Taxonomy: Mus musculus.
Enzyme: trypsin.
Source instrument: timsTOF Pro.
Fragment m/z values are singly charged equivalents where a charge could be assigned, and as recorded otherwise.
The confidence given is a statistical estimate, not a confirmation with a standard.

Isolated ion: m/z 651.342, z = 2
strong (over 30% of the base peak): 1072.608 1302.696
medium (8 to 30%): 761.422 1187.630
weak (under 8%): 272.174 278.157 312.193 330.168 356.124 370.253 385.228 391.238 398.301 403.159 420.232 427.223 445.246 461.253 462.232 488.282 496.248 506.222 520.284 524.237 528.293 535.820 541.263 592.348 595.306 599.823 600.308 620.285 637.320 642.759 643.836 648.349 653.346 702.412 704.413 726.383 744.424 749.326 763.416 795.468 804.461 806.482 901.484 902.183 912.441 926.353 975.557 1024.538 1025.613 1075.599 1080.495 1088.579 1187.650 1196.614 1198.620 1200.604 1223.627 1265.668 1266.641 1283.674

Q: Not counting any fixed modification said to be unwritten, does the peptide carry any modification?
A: Yes, the peptide carries hydroxyisobutyrylation on K4.

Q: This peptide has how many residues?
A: Residue count: 10.

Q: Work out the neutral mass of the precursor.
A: From (m/z − 1.00728) × 2 we get 1300.669 Da.

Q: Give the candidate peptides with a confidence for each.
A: NDPK[hydroxyisobutyryl]LQELMK (probable)

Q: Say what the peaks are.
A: [(278.157, "y(2)"), (312.193, "int. PK[hydroxyisobutyryl]"), (391.238, "y(3)"), (427.223, "int. DPK[hydroxyisobutyryl]"), (488.282, "y(7)++"), (520.284, "y(4)"), (524.237, "b(4)-NH3"), (528.293, "y(8)-NH3++"), (541.263, "b(4)"), (637.320, "b(5)-NH3"), (648.349, "y(5)"), (761.422, "y(6)"), (795.468, "int. PK[hydroxyisobutyryl]LQEL"), (975.557, "y(7)"), (1024.538, "b(8)"), (1072.608, "y(8)"), (1187.630, "y(9)")]

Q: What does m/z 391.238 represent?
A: The identity of the m/z 391.238 peak is y(3): the last 3 residues (LMK), charge 1+.